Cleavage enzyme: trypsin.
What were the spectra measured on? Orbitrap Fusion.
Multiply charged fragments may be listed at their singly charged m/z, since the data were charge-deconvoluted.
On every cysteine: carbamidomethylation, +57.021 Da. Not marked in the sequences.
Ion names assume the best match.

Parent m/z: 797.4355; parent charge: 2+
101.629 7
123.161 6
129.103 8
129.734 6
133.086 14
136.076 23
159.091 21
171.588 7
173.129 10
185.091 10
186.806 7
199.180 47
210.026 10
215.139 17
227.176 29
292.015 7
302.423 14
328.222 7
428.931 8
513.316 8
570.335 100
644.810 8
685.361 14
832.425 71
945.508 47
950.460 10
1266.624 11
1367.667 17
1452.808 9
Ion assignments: 570.335 (y6), 832.425 (y8), 199.180 (a2), 945.508 (y9), 227.176 (b2), 136.076 (immonium Y), 215.139 (internal LT), 685.361 (y7), 1266.624 (y12), 513.316 (y5), 328.222 (b3)
First choice: LLTTGYLFDGPAAVR
Match confidence: very strong, 99%
Alternatives: none in contention
Modified residues: none; Formula: C74H116N18O21; Theoretical neutral mass: 1592.8562 Da; Error: +0.1 ppm; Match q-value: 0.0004; Observed mass: 1592.856 Da; Residues whose order the peaks leave open: T4-Y6, P11-R15